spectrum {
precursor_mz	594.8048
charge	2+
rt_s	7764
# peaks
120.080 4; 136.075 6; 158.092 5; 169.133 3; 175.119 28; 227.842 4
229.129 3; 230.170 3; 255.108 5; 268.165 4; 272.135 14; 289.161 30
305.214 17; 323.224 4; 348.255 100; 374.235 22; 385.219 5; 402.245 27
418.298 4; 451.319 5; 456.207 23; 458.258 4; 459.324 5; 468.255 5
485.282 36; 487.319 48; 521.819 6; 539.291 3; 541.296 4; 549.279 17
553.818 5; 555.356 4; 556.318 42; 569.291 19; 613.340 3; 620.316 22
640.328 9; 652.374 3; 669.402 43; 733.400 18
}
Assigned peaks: 669.402 y6-CH4SO | 556.318 y5-CH4SO | 485.282 y4-CH4SO | 289.161 y2 | 175.119 y1 | 402.245 y3 | 456.207 b1 | 620.316 y5 | 569.291 b2 | 733.400 y6 | 549.279 y4 | 305.214 whole tag | 272.135 y2-NH3 | 640.328 b3 | 158.092 y1-NH3 | 385.219 y3-NH3 | 541.296 a2
Best candidate: (tmtpro)-C(triox)LAM(ox)INR (prob. 90%)
Formula: C41[13C]7H86N12[15N]2O16S2 | Precursor mass error: -1.1 ppm | Backbone bonds with an ion: 6 of 6 | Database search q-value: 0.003 | Protein match: Elongator complex protein 2 (ELP2, Q6IA86) | Residues: 443-449 | Taxon: Homo sapiens | Residues the ladder does not order: none

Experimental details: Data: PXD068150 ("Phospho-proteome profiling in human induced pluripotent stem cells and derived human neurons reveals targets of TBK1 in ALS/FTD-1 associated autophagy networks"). The origin of the sample is Homo sapiens. Conditions of this sample: method: TMTpro 18-plex, Orbitrap HCD MS2. Enzyme used for proteolysis: trypsin. Peptide fragmentation: HCD.